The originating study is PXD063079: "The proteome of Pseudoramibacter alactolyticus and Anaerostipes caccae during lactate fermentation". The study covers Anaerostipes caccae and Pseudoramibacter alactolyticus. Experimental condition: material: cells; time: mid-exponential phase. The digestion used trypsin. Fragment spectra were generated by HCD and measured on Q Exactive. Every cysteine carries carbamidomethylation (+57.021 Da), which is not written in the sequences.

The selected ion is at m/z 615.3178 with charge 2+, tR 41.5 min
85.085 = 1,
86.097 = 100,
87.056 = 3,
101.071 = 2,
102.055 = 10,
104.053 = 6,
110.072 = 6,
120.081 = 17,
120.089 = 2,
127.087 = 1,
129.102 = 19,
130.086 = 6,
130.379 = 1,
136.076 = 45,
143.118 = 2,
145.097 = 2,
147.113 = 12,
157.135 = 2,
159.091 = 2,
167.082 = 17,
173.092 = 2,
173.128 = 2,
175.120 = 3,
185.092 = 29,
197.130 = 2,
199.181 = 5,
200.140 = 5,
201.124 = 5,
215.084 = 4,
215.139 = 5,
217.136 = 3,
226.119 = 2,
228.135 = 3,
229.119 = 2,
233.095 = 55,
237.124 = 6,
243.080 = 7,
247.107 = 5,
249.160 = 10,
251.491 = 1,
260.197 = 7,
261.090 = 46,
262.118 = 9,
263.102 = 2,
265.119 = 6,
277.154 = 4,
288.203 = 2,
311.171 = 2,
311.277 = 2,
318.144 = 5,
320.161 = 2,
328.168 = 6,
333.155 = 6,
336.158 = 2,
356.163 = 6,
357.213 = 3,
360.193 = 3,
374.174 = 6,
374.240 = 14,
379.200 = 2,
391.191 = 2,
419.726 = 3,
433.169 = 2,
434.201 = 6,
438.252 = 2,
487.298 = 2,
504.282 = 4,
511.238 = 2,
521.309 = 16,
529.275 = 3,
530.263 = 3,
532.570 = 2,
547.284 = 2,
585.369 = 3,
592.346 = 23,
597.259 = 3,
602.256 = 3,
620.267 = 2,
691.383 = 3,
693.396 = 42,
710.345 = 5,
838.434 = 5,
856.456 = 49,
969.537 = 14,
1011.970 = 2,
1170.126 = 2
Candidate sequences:
* EMIYTAFNIK (0.99)
Modifications: none
Formula: C57H88N12O16S
Calculated mass: 1228.6162 Da
Mass error: +3.9 ppm
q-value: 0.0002
Protein's organism: Anaerostipes caccae
Neutral mass: 1228.621 Da
Residues the ladder does not order: E1-M2
Annotation:
86.097  imm(L/I)
87.056  imm(N)
102.055  a1
104.053  imm(M)
120.081  imm(F)
129.102  y1-18
130.086  y1-17
136.076  imm(Y)
145.097  int. TA-28
147.113  y1
173.092  int. TA
200.140  int. NI-28
228.135  int. NI
233.095  a2
237.124  int. YT-28
243.080  b2-18
247.107  int. YT-18
249.160  int. IY-28
260.197  y2
261.090  b2
262.118  int. FN
265.119  int. YT
277.154  int. IY
318.144  int. YTA-18
320.161  int. TAF
333.155  int. AFN
336.158  int. YTA
356.163  b3-18
357.213  y3-17
374.174  b3
374.240  y3
419.726  y7-18^2
434.201  int. TAFN
504.282  y4-17
521.309  y4
592.346  y5
693.396  y6
856.456  y7
969.537  y8